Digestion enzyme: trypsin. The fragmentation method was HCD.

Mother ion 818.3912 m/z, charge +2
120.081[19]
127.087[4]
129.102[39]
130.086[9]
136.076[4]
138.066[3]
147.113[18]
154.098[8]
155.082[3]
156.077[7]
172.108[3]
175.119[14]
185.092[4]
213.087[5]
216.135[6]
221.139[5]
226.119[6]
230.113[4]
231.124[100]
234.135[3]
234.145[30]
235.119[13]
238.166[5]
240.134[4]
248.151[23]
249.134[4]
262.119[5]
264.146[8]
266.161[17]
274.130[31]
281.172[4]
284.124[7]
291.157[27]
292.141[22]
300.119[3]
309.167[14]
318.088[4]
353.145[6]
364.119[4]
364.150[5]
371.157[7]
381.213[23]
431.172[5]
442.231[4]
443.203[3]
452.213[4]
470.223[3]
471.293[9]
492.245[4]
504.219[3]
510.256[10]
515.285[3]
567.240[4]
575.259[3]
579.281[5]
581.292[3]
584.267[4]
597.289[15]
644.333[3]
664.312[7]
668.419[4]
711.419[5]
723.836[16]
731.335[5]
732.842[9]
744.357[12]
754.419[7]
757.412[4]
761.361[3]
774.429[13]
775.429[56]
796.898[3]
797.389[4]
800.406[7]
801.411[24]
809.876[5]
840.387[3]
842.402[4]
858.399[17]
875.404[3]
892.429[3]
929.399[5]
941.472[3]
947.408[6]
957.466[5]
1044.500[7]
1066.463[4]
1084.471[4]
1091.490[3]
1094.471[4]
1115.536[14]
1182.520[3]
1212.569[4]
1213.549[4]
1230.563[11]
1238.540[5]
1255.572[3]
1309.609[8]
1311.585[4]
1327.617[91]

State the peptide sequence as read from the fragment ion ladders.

For precursor m/z 818.3912 and charge 2+: neutral mass 1634.768 Da.

y ladder from the C-terminus, baseline water + proton = 19.018:
y1 147.113: +128.095 = K
y2 234.145: +87.032 = S
y3 381.213: +147.068 = F
y4 510.256: +129.043 = E
y5 597.289: +87.033 = S
y6 744.357: +147.068 = F
y7 858.399: +114.042 = N
y8 957.466: +99.067 = V
y9 1044.500: +87.034 = S
y10 1115.536: +71.036 = A
y11 1230.563: +115.027 = D
y12 1327.617: +97.054 = P
Intact peptide (MH+) less the final y ion: 308.16 = an unresolved gap

b series (read from the N-terminus; start 1.007, a proton):
b1 172.108: +171.101 = K with the terminal +43.01
b2 309.167: +137.059 = H
b ion 892.429: +583.262 = an unresolved gap
b ion 1255.572: +363.143 = an unresolved gap
Remaining mass between the last b ion and MH+ - H2O: 362.19 = an unresolved gap

The spectrum matches [+43.0058]-KHPDASVNFSEFSK, whose calculated mass is 1634.769 Da.

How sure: almost certain
Ion assignments:
- y12, 1327.62
- y1-18, 129.10
- y2, 234.15
- b2-18, 291.16
- y3, 381.21
- b2-17, 292.14
- imm(F), 120.08
- y1, 147.11
- y7, 858.40
- y13-18^2+, 723.84
- y5, 597.29
- b2, 309.17
- y10, 1115.54
- HP internal, 235.12
- y6, 744.36
- y11, 1230.56
- y4, 510.26
- y13^2+, 732.84
- y1-17, 130.09
- y12-18, 1309.61
- y12^2+, 664.31
- PDAS internal, 371.16
- PDA internal, 284.12
- y9, 1044.50
- y2-18, 216.14
- precursor-17^2+, 809.88
- y5-18, 579.28
- b11-17, 1238.54
- NF internal, 262.12
- y8, 957.47
- FSE internal, 364.15
- PD internal, 213.09
- PDASVN internal, 584.27
- PD-28 internal, 185.09
- a2, 281.17
- y4-18, 492.25
- y11-17, 1213.55
- b8-17, 875.40
- b11, 1255.57
- b7-17, 761.36
- b8, 892.43
- b4-17, 504.22
- PDASV internal, 470.22
- b5-17, 575.26
- y7-18, 840.39
- b1, 172.11